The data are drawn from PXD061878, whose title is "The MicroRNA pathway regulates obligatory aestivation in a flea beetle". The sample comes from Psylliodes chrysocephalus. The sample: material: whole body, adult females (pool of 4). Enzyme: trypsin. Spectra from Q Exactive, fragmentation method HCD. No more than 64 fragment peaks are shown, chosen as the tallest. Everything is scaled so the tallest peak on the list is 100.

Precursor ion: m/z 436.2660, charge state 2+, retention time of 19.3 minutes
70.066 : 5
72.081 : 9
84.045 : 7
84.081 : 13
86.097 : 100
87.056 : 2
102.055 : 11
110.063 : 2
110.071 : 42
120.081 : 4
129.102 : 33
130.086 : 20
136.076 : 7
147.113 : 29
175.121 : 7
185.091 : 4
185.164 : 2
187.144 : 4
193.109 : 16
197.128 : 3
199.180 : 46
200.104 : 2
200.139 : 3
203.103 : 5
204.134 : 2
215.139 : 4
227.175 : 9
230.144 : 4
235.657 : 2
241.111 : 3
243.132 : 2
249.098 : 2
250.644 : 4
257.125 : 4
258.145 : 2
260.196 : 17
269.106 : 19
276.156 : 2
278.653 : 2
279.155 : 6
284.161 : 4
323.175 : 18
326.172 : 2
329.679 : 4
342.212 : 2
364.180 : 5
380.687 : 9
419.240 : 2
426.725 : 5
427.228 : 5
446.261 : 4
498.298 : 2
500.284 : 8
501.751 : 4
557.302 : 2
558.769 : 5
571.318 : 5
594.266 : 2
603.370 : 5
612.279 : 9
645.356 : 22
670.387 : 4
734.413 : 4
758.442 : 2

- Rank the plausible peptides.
  IIAQGIEK
Certainty: secure

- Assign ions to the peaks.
  86.097 = L/I immonium; 199.180 = a2; 129.102 = y1-H2O; 147.113 = y1; 645.356 = y6; 130.086 = y1-NH3; 84.081 = K-NH3 immonium; 102.055 = E immonium; 227.175 = b2; 84.045 = E-H2O immonium; 215.139 = int IE-CO; 257.125 = int AQG; 446.261 = y4; 200.104 = int AQ; 276.156 = y2; 758.442 = y7; 243.132 = int IE; 258.145 = y2-H2O

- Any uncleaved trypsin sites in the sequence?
  There are none.

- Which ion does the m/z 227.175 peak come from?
  At m/z 227.175 the ion is b2, which denotes the first 2 residues (II), charge 1+.

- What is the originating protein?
  Protein takeout-like (PSYICH_LOCUS2426, A0A9P0G4A9), residues 236 to 243.

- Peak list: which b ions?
  b2.